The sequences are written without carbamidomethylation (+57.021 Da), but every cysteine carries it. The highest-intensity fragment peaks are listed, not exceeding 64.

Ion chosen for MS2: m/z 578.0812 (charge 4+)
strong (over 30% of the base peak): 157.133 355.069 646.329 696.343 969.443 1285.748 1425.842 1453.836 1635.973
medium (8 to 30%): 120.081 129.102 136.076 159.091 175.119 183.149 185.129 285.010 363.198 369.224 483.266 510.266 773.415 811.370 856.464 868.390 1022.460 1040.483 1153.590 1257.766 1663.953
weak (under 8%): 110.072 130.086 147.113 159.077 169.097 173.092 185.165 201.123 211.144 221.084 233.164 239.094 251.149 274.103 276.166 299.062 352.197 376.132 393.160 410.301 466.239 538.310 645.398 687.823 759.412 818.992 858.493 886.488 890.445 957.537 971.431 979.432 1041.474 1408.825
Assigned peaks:
* 175.119 = y_1 +R
* 369.224 = y_3 +PP
* 483.266 = y_4 +N
* 646.329 = y_5 +Y
* 759.412 = y_6 +I
* 856.464 = y_7 +P
* 538.310 = b_9++
* 1285.748 = b_11 +PI
* 1453.836 = b_13 +PA
* 352.197 = y_3-NH3
* 466.239 = y_4-NH3
* 1425.842 = a_13
* 136.076 = Y immonium
Call: RPLVNNQPRPIPAPIYNPPR
Match probability: 0.90
PTMs: none | Theoretical neutral mass: 2308.2917 Da | Error: +1.7 ppm | Explained intensity: 36% | Bonds covered: 8 of 19 | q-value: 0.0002 | Protein's organism: Apis mellifera

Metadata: This one is from Apis mellifera. The digest was prepared with trypsin. The instrument used was Q Exactive.